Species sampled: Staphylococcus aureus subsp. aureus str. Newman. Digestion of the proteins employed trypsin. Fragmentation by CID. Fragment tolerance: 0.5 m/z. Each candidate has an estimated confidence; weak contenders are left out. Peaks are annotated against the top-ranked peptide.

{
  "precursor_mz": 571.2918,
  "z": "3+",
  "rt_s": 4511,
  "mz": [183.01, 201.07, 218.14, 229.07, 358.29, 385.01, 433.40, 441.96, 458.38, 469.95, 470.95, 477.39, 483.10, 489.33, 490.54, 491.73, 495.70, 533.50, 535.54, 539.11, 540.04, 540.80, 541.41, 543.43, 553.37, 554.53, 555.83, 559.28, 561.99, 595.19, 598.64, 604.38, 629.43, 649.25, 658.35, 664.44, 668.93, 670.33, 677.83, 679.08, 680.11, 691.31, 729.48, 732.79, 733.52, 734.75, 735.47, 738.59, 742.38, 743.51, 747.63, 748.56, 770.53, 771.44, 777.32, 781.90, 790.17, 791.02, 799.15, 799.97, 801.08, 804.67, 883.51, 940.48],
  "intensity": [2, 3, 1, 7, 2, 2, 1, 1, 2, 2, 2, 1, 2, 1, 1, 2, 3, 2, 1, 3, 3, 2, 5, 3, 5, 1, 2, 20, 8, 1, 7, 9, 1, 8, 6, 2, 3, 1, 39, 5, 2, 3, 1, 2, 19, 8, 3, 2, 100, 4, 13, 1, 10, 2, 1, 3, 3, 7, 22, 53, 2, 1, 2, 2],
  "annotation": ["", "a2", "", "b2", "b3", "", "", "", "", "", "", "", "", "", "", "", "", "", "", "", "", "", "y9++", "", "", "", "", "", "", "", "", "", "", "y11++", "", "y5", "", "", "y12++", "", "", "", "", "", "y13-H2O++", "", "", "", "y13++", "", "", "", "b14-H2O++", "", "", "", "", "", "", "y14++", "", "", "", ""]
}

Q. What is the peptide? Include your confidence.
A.
* IDEGTDVNFGELTR(+10)K(+8)	firm, 99%

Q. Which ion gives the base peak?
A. m/z 742.38 is labelled y13++, which refers to the last 13 residues (EGTDVNFGELTRK), charge 2+.

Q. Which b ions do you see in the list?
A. b2 and b3.

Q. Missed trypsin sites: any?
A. No, none.

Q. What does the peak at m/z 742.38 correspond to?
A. Ion y13++ is the peak at m/z 742.38: the last 13 residues (EGTDVNFGELTRK), charge 2+.